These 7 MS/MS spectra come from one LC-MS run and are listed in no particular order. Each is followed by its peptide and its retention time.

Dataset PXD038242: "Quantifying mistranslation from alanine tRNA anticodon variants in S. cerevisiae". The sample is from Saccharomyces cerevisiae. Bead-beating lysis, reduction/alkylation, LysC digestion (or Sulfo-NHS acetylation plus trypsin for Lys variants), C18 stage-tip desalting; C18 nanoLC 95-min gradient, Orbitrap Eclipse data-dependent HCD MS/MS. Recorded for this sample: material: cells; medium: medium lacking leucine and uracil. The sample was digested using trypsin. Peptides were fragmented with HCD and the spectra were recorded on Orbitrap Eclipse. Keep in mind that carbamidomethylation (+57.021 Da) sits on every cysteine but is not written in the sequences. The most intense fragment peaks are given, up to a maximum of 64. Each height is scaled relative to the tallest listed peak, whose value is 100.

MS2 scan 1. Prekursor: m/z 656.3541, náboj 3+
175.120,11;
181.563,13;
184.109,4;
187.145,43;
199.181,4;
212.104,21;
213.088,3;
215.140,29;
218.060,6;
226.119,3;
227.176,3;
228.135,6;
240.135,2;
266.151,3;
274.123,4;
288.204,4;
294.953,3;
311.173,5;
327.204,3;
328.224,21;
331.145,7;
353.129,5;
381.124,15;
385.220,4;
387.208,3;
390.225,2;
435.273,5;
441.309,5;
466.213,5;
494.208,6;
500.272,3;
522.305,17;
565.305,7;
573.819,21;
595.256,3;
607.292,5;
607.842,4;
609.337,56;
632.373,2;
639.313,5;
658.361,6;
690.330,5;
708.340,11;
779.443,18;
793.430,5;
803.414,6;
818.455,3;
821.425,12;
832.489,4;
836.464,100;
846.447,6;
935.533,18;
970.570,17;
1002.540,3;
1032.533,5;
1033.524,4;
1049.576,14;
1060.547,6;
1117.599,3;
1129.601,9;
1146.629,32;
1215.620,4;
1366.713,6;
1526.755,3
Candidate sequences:
  TLLICGYPNVGK[+42.0106]SSFLR	secure
Explained peaks: y1 (175.120); int PN-CO (184.109); a2 (187.145); int LL-CO (199.181); int PN (212.104); b2 (215.140); int CG (218.060); int LL (227.176); int GK[+42.0106] (228.135); int IC (274.123); y2 (288.204); int PNV (311.173); int VGK[+42.0106] (327.204); b3 (328.224); int ICG (331.145); int CGY (381.124); int LIC (387.208); y6^2 (390.225); y3 (435.273); b4 (441.309); int ICGY (494.208); y4 (522.305); y10-NH3^2 (565.305); y10^2 (573.819); y5 (609.337); b6 (658.361); y6 (779.443); a7 (793.430); b7-H2O (803.414); y7-H2O (818.455); b7 (821.425); y7 (836.464); y8 (935.533); y9 (1049.576); y10-NH3 (1129.601); y10 (1146.629); y12 (1366.713); y13 (1526.755)
Eluted at 78.1 min

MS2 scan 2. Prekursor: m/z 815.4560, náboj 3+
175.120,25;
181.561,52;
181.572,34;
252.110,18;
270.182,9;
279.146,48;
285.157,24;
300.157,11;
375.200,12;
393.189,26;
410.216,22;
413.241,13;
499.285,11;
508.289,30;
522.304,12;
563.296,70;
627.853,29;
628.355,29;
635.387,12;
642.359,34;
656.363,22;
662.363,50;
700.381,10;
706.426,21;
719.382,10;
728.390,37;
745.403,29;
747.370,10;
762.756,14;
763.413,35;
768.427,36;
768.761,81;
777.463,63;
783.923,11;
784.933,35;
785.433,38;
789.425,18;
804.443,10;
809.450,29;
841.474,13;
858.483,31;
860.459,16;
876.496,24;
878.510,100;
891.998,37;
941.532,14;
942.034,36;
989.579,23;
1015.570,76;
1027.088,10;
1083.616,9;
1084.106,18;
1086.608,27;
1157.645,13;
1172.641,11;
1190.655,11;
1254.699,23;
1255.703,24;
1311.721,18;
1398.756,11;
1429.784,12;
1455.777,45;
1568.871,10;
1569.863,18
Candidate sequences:
  [+42.0106]-VHNK[+42.0106]VTIIGSGPAAHTAAIYLAR	secure
Explained peaks: y1 (175.120); int HN (252.110); int K[+42.0106]V (270.182); b2 (279.146); int NK[+42.0106] (285.157); b3 (393.189); y9-H2O^2 (499.285); y9^2 (508.289); y4 (522.304); b4 (563.296); y12^2 (627.853); y12^2 13C (628.355); y5 (635.387); y13^2 (656.363); b5 (662.363); y6 (706.426); y15-H2O^2 (719.382); y15^2 (728.390); b6-H2O (745.403); b6 (763.413); y22^3 (768.427); y22^3 13C (768.761); y7 (777.463); b15^2 (783.923); y16^2 (784.933); y16^2 13C (785.433); prec-H2O^3 (809.450); y17^2 (841.474); b7-H2O (858.483); b7 (876.496); y8 (878.510); y18^2 (891.998); y19^2 (941.532); b8 (989.579); y9 (1015.570); y21^2 (1083.616); y10 (1086.608); y11 (1157.645); b11-H2O (1172.641); b11 (1190.655); y12 (1254.699); y12 13C (1255.703); y13 (1311.721); y14 (1398.756); b14 (1429.784); y15 (1455.777); y16 (1568.871); y16 13C (1569.863)
Eluted at 68.8 min

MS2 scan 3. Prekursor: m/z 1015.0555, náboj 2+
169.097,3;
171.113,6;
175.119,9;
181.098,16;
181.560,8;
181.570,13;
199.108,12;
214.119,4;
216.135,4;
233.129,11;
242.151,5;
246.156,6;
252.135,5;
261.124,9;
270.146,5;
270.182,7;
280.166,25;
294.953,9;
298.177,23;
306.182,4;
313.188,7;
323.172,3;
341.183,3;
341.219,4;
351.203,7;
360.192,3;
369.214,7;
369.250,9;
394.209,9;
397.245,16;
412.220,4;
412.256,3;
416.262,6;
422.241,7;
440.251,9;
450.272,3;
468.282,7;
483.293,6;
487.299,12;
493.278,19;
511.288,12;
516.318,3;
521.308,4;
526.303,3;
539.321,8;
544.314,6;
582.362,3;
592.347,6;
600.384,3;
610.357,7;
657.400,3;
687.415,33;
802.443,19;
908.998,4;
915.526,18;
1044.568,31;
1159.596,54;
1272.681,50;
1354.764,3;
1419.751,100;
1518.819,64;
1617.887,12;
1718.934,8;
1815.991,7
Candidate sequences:
  AAAPTVVFLDELDSIAK[+42.0106]AR	secure
Explained peaks: int AP (169.097); int PT-CO (171.113); y1 (175.119); int PT-H2O (181.098); int PT (199.108); b3 (214.119); int AK[+42.0106] (242.151); y2 (246.156); int APT-H2O (252.135); int APT (270.146); int PTV-H2O (280.166); int PTV (298.177); int AK[+42.0106]A (313.188); int AAPT (341.183); int APTV (369.214); b5-H2O (394.209); int PTVV (397.245); b5 (412.220); y3 (416.262); a6 (483.293); y4 (487.299); b6-H2O (493.278); b6 (511.288); int PTVVF (544.314); a7 (582.362); b7-H2O (592.347); y5 (600.384); b7 (610.357); int PTVVFL (657.400); y6 (687.415); y7 (802.443); y8 (915.526); y9 (1044.568); y10 (1159.596); y11 (1272.681); y12 (1419.751); y13 (1518.819); y14 (1617.887); y15 (1718.934); y16 (1815.991)
Eluted at 100.9 min

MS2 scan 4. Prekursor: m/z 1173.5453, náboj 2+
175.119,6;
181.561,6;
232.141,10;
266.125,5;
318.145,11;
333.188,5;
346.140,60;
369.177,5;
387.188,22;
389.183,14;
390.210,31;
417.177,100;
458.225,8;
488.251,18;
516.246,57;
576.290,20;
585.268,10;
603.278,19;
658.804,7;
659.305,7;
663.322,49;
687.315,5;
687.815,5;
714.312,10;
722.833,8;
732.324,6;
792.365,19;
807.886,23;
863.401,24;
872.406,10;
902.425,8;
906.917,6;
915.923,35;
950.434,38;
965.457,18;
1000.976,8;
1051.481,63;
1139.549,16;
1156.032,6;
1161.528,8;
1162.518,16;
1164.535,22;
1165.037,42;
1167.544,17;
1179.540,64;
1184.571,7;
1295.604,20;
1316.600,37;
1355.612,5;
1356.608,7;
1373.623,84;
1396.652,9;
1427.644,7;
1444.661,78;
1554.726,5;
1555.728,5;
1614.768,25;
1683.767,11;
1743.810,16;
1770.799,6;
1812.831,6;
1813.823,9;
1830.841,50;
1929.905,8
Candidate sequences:
  [-17.0265]-QAYAVSEK[+42.0106]AGHQTSAESWGTGR	secure
Explained peaks: y1 (175.119); y2 (232.141); int HQ (266.125); a3 (318.145); y3 (333.188); b3 (346.140); int SEK[+42.0106]-H2O (369.177); int SEK[+42.0106] (387.188); a4 (389.183); y4 (390.210); b4 (417.177); int SEK[+42.0106]A (458.225); a5 (488.251); b5 (516.246); y5 (576.290); b6-H2O (585.268); b6 (603.278); y12^2 (658.804); y12^2 13C (659.305); y6 (663.322); y13^2 (687.315); y13^2 13C (687.815); b7-H2O (714.312); y14^2 (722.833); b7 (732.324); y7 (792.365); y15^2 (807.886); y8 (863.401); y16^2 (872.406); b8 (902.425); y17-H2O^2 (906.917); y17^2 (915.923); y9 (950.434); y18^2 (965.457); y19^2 (1000.976); y10 (1051.481); a11 (1139.549); y11-H2O (1161.528); y11-NH3 (1162.518); prec-H2O^2 (1164.535); prec-NH3^2 (1165.037); b11 (1167.544); y11 (1179.540); b12 (1295.604); y12 (1316.600); y13-H2O (1355.612); y13-H2O 13C (1356.608); y13 (1373.623); b13 (1396.652); y14-NH3 (1427.644); y14 (1444.661); b15 (1554.726); b15 13C (1555.728); y15 (1614.768); b16 (1683.767); y16 (1743.810); b17 (1770.799); y17-H2O (1812.831); y17-NH3 (1813.823); y17 (1830.841); y18 (1929.905)
Eluted at 47.0 min

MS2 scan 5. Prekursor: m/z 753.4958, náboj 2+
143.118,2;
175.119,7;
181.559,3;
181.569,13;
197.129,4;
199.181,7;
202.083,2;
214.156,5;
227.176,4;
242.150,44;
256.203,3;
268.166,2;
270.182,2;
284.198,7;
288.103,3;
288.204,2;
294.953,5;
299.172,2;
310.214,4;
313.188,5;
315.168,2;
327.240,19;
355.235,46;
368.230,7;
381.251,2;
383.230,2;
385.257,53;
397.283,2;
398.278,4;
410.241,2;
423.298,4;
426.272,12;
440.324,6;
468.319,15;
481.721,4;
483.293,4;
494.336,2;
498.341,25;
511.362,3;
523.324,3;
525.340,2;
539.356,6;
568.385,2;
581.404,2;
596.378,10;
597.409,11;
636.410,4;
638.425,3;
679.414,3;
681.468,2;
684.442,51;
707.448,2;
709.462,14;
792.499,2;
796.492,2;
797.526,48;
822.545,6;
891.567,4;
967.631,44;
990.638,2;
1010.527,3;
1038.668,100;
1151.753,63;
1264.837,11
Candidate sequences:
  AGIIIAK[+42.0106]LSVIPIR	secure
Explained peaks: immonium K(ac) (143.118); y1 (175.119); int II-CO (199.181); a3 (214.156); int II (227.176); b3 (242.150); int K[+42.0106]L-CO (256.203); int K[+42.0106]L (284.198); y2 (288.204); int VIP (310.214); a4 (327.240); b4 (355.235); y3-NH3 (368.230); y3 (385.257); int GIII (397.283); int VIPI (423.298); a5 (440.324); b5 (468.319); y4 (498.341); a6 (511.362); b6 (539.356); y5 (597.409); a7 (681.468); y6 (684.442); b7 (709.462); y7 (797.526); b8 (822.545); b9-H2O (891.567); y8 (967.631); b10-H2O (990.638); y9 (1038.668); y10 (1151.753); y11 (1264.837)
Eluted at 93.2 min

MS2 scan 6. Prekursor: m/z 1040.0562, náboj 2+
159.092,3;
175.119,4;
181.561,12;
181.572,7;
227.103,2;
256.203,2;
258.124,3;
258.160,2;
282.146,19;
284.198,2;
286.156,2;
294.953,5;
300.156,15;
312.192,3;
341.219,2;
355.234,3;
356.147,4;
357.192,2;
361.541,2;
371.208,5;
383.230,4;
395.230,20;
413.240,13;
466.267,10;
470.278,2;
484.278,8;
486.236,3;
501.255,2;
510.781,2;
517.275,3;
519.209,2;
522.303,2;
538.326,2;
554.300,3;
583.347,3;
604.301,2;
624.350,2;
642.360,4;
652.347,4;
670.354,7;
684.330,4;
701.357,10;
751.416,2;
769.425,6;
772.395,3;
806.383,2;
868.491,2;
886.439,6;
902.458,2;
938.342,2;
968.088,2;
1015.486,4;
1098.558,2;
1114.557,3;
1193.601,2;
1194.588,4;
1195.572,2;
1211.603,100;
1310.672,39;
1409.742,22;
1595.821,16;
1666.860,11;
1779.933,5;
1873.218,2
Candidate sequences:
  EK[+42.0106]LAWVVPVENAPSGPSTR	secure
Explained peaks: immonium W (159.092); y1 (175.119); int K[+42.0106]L-CO (256.203); int AW (258.124); y2-H2O (258.160); b2-H2O (282.146); int K[+42.0106]L (284.198); int WV (286.156); b2 (300.156); int K[+42.0106]LA (355.234); int AWV (357.192); int LAW (371.208); b3-H2O (395.230); b3 (413.240); b4-H2O (466.267); int LAWV (470.278); b4 (484.278); y5 (517.275); y6 (604.301); a5 (642.360); b5-H2O (652.347); b5 (670.354); y7-NH3 (684.330); y7 (701.357); b6-H2O (751.416); b6 (769.425); y8 (772.395); b7 (868.491); y9 (886.439); b17^2 (902.458); y10 (1015.486); y11 (1114.557); y12-H2O (1193.601); y12-NH3 (1194.588); y12 (1211.603); y13 (1310.672); y14 (1409.742); y15 (1595.821); y16 (1666.860); y17 (1779.933)
Eluted at 70.0 min

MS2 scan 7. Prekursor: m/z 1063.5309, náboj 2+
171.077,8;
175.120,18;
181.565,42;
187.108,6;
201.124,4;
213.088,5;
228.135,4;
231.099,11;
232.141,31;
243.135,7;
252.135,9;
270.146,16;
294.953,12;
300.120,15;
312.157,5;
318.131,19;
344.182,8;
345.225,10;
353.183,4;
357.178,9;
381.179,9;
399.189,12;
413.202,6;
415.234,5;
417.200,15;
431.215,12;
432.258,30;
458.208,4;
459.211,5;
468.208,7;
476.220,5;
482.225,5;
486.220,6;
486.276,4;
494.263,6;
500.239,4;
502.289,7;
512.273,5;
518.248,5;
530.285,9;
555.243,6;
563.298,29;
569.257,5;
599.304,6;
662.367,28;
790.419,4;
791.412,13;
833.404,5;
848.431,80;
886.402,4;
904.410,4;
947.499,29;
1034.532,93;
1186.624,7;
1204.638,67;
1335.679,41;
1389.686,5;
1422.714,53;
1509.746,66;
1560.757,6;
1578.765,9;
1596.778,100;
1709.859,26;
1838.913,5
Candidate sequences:
  VSTELSSSMK[+42.0106]SVGEVMSIGR	secure
Explained peaks: y1 (175.120); b2 (187.108); int LS (201.124); int TE-H2O (213.088); int TE (231.099); y2 (232.141); int EL (243.135); b3-H2O (270.146); int STE-H2O (300.120); int STE (318.131); int TEL (344.182); y3 (345.225); b4-H2O (399.189); y4-NH3 (415.234); b4 (417.200); int STEL (431.215); y4 (432.258); int SSMK[+42.0106] (476.220); a5 (502.289); b5-H2O (512.273); b5 (530.285); y5 (563.298); b6-H2O (599.304); y6 (662.367); y7 (791.412); y8 (848.431); b9-H2O (904.410); y9 (947.499); y10 (1034.532); y11-H2O (1186.624); y11 (1204.638); y12 (1335.679); y13 (1422.714); y14 (1509.746); y15-H2O (1578.765); y15 (1596.778); y16 (1709.859); y17 (1838.913)
Eluted at 74.3 min